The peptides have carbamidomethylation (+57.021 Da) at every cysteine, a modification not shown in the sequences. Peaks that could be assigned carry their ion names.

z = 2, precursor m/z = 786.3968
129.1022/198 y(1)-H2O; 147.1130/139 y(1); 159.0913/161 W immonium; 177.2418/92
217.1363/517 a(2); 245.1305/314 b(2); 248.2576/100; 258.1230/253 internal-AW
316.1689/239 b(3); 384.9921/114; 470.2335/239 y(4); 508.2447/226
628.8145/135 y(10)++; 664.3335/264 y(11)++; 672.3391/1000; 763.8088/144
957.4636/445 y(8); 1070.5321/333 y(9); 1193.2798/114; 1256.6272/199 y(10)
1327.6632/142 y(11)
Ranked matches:
* MIAWLEETKHGEK: confident, 99%
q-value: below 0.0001; Organism: Bacillus atrophaeus; Measured neutral mass: 1570.779 Da; Residues whose order the peaks leave open: M1-I2, E6-K9, H10-E12

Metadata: The sample was prepared from Bacillus atrophaeus ATCC 9372. Cleaved with trypsin. Spectra were acquired on Q Exactive HF.